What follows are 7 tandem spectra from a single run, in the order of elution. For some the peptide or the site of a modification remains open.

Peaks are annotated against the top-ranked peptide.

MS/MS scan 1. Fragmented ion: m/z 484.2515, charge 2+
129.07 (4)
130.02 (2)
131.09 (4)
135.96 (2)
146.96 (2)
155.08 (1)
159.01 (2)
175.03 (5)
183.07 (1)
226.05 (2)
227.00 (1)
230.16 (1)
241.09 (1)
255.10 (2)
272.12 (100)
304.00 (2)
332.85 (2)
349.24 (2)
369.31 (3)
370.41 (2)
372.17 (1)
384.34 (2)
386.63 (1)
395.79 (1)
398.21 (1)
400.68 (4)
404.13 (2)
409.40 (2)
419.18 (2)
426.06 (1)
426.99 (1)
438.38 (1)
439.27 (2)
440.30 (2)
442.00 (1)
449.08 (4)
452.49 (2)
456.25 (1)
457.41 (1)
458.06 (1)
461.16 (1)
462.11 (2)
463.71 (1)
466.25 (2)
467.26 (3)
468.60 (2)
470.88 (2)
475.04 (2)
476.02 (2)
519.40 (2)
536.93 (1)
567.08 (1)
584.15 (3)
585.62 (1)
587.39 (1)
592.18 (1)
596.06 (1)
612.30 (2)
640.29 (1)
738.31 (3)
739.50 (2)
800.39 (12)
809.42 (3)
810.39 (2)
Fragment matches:
- y1 +R, 175.03
- b3 +RDP, 369.31
- a1, 129.07
- y2 or b2, 272.12
Match: RDPEPTPR [0.30]; else none of these [0.70]

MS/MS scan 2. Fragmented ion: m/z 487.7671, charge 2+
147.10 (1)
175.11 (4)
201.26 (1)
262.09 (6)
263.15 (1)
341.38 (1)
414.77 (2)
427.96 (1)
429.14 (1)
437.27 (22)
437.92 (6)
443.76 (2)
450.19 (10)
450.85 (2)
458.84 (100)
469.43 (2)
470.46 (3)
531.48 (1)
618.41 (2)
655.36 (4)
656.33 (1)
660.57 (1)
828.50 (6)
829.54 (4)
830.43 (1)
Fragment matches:
- y4, 458.84
- y8^2, 437.27
- b8, 828.50
- b8 M+1, 829.54
Match: TKQTGNPTK [0.70]; else none of these [0.30]

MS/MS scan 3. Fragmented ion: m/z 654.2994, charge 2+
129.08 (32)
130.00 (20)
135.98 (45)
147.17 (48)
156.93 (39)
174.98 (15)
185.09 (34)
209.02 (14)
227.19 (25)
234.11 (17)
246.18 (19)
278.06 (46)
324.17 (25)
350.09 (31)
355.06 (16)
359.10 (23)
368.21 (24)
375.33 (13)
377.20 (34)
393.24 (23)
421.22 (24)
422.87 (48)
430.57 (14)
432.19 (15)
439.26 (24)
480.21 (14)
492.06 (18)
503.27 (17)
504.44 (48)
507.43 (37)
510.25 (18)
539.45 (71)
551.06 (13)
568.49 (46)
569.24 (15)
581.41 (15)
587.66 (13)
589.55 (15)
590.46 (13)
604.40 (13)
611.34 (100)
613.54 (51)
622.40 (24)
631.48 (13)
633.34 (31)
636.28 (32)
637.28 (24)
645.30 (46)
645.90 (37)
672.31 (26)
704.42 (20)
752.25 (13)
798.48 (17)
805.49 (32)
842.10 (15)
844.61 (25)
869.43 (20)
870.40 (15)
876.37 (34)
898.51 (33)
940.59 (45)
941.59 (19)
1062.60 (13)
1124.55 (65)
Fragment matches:
- y1 +K, 147.17
- y2 +V, 246.18
- y3 +E, 375.33
- y4 +E, 504.44
- y6 +FM[+15.9949], 798.48
- y7 +A, 869.43
- y8 +A, 940.59
- y9^2 +H, 539.45
- b3 +ETH, 368.21
- b4 +A, 439.26
- b5 +A, 510.25
- b9, 1062.60
- y1-H2O, 129.08
- b4-H2O, 421.22
- precursor-H2O^2, 645.30
- y8 M+1, 941.59
Match: ETHAAFM[+15.9949]EEVK [0.99]
Modified residues: oxidation on M7
Bond coverage: 8 of 10

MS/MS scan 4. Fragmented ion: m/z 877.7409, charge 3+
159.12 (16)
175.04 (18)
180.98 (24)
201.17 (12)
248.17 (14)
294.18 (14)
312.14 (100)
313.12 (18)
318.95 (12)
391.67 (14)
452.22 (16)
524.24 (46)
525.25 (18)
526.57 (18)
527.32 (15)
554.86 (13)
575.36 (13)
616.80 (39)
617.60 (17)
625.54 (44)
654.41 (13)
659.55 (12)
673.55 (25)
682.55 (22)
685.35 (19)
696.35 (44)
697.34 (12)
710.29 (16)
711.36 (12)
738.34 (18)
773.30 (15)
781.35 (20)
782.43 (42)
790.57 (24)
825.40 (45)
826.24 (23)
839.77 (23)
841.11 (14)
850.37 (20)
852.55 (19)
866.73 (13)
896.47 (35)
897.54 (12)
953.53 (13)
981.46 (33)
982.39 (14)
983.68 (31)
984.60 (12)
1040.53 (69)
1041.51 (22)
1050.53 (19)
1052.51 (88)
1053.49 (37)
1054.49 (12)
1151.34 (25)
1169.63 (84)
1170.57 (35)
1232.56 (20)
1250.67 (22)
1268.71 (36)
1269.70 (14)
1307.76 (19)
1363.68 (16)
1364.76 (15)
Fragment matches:
- y1 +R, 175.04
- y2 +H, 312.14
- y4 +PD, 524.24
- y5 +T, 625.54
- y6 +A, 696.35
- y7 +E, 825.40
- y8 +A, 896.47
- y9 +S, 983.68
- y10 +G, 1040.53
- y11 +E, 1169.63
- y12 +V, 1268.71
- y15^2 +PTL, 790.57
- y22^3, 773.30
- b3 +WQH, 452.22
- b5 +EE, 710.29
- b6 +A, 781.35
- b7 +A, 852.55
- b8 +E, 981.46
- b9 +A, 1052.51
- b10^2 +P, 575.36
- b11 +T, 1250.67
- b12 +L, 1363.68
- y2-H2O, 294.18
- b11-H2O, 1232.56
- b12-H2O^2, 673.55
- b12^2 or y13-H2O^2, 682.55
- imm(W), 159.12
- y4 M+1, 525.25
- y6 M+1, 697.34
- y8 M+1, 897.54
- b8 M+1, 982.39
- y9 M+1, 984.60
- y10 M+1, 1041.51
- b9 M+1, 1053.49
- y11 M+1, 1170.57
- y12 M+1, 1269.70
- b12 M+1, 1364.76
Match: WQHEEAAEAPTLVEGSAEATPDHR [0.99]
Modified residues: none
Bond coverage: 20 of 23

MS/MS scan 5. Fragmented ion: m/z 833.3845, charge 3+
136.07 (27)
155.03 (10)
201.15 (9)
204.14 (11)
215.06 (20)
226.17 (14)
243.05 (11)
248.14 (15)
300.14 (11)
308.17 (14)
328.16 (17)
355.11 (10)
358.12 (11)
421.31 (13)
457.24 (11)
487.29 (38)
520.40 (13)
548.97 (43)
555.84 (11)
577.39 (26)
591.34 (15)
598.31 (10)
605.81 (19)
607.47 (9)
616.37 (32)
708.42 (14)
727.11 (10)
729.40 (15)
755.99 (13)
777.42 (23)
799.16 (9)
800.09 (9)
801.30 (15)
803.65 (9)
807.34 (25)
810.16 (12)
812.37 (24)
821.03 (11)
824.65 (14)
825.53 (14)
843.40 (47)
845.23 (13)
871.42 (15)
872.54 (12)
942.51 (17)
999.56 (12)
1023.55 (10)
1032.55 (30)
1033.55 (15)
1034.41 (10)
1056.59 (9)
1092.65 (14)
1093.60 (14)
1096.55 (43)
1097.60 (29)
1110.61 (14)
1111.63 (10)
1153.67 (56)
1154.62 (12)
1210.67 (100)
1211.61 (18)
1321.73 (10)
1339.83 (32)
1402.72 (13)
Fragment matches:
- y6, 708.42
- y7 +Y, 871.42
- y8 +A, 942.51
- y9 +G, 999.56
- y10 +P, 1096.55
- y10^2, 548.97
- b3 +VAH, 308.17
- b5 +IV, 520.40
- b6 +A, 591.34
- b8 +GE, 777.42
- b10 +MD, 1023.55
- b11 +S, 1110.61
- b11^2, 555.84
- b13 +YE, 1402.72
- y13-H2O^2, 729.40
- b22-H2O^2, 1153.67
- b4 or y3, 421.31
- imm(Y), 136.07
- y10 M+1, 1097.60
- b11 M+1, 1111.63
Match: VAHIVAGEMDSYEPGAYTEGVM[+15.9949]R [0.99]
Modified residues: oxidation on M22
Bond coverage: 11 of 22

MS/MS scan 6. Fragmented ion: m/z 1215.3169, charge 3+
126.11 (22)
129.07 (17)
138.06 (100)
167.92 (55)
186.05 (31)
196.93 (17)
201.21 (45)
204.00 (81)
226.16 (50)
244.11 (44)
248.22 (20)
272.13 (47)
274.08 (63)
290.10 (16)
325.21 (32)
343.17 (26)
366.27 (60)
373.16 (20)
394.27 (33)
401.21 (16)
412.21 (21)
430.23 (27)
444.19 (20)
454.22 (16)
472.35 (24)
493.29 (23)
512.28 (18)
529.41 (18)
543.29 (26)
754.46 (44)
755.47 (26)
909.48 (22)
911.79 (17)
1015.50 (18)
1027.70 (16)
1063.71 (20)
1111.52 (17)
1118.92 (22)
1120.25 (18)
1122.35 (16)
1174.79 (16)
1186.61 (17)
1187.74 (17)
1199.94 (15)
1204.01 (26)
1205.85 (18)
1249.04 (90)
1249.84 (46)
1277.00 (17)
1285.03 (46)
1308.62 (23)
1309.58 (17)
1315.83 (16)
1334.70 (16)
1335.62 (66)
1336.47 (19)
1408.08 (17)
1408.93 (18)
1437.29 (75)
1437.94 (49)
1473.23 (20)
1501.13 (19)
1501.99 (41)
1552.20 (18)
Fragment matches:
- y3 +VPK, 343.17
- y4 +S, 430.23
- y5 +V, 529.41
- y7 +PQ, 754.46
- y18^2, 909.48
- y20^2 +LV, 1015.50
- y24^2, 1249.04
- y26^2 +TA, 1334.70
- y28^2 +GF, 1437.29
- y30^2 +GA, 1501.13
- b2 +AE, 201.21
- b3 +A, 272.13
- b4 +E, 401.21
- b5 +A, 472.35
- b6 +A, 543.29
- b24^2, 1174.79
- y1-H2O, 129.07
- y2-H2O, 226.16
- y3-H2O, 325.21
- y4-H2O, 412.21
- y5-NH3, 512.28
- b5-H2O, 454.22
- a4, 373.16
- a5, 444.19
- y2 or a3, 244.11
- y7 M+1, 755.47
Match: AEAEAATGAGFTAPQIELVGPRLPSAEVGVPQVSVPK [0.50]; else AEAEAATGAGFTAPQLELVGPRLPSAEVGVPQVSVPK [0.50]

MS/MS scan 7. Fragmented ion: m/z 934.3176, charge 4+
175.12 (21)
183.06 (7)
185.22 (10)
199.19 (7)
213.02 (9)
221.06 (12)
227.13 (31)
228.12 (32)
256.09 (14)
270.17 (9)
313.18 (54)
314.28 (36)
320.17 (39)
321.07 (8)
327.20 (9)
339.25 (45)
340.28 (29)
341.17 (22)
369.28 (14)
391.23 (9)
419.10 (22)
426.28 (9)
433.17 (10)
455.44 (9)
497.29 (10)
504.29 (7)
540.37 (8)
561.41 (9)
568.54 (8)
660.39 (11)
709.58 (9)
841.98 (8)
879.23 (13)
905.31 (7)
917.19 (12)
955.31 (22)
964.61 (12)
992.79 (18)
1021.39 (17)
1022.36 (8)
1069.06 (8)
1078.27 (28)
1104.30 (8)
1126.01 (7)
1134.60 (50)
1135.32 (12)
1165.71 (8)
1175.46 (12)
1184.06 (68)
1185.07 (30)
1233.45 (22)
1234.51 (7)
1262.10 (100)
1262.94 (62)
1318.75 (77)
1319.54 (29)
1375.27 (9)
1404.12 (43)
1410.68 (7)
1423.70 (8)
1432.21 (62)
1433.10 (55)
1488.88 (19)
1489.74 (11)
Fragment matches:
- y1 +R, 175.12
- y8, 1165.71
- y14^2, 964.61
- y15^2 +L, 1021.39
- y17^2 +LL, 1134.60
- y18^2 +V, 1184.06
- y19^2 +V, 1233.45
- y20^2 +G, 1262.10
- y21^2 +L, 1318.75
- y22^2 +I, 1375.27
- y22^3, 917.19
- y24^2 +GG, 1432.21
- y24^3, 955.31
- y25^2 +I, 1488.88
- y25^3, 992.79
- b2 +YG, 221.06
- b3 +V, 320.17
- b4 +V, 419.10
- b7 +LGA, 660.39
- y2-H2O, 313.18
- y3-H2O, 426.28
- a4, 391.23
- a5, 504.29
- a6, 561.41
- y21^3 or y6-NH3, 879.23
Match: YGVVLGAVIGGILGVVLLLLLLFYLIRYCWLRR [0.99]
Modified residues: none
Bond coverage: 16 of 32

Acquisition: Sample source (organism): Mus musculus. Recorded for this sample: strain: C57BL/6J; material: sciatic nerve myelin fraction (pooled nerves); extract: myelin isolated by sucrose gradient ultracentrifugation. The proteins underwent trypsin digestion. MS instrument: Orbitrap Fusion Lumos | fragmentation: HCD. Fragment masses are of low resolution, good to about 0.5 m/z.